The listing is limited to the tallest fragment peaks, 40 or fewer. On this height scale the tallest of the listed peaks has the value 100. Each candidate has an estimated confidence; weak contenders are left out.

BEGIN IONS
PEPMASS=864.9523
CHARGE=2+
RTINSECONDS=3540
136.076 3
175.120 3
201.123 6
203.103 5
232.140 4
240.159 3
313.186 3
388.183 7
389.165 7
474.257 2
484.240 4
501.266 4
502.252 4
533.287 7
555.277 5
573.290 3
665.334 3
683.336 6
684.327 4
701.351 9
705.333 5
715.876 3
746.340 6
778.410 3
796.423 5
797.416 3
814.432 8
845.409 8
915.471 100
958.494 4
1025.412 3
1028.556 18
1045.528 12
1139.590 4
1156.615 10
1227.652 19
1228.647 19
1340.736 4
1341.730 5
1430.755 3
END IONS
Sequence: TTGQ(+0.98)IAQIPIGDAMVGR
ID confidence: 95%
Modified residues: deamidation on Q4; Elemental formula: C73H125N21O25S; Calculated mass: 1727.8876 Da; Precursor error: +1.4 ppm; Share of listed intensity explained: 78%; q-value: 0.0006; Protein match: ATP synthase subunit alpha (atpA, P27179); Protein positions: 91-107; Residues the ladder does not order: G3-Q4, P9-I10, G11-D12, A13-V15
Explained peaks:
175.120 y1
203.103 b2
232.140 y2
313.186 internal-IAQ
389.165 b4
474.257 a5
484.240 b5-H2O
502.252 b5
533.287 y5
555.277 b6-H2O
573.290 b6
683.336 b7-H2O
701.351 b7
705.333 y7
796.423 b8-H2O
814.432 b8
915.471 y9
1028.556 y10
1139.590 y11-NH3
1156.615 y11
1227.652 y12
1228.647 y12 isotope
1340.736 y13
1341.730 y13 isotope

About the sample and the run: Taxonomy: Synechocystis sp. PCC 6803 substr. GT-S. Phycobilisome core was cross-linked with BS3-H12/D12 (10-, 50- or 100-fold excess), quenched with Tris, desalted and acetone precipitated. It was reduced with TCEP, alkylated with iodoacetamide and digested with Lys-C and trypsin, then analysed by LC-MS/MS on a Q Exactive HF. Recorded for this sample: treatment: BS3 chemical cross-linking. Enzymatic digestion was performed using trypsin. Data were collected on Q Exactive HF.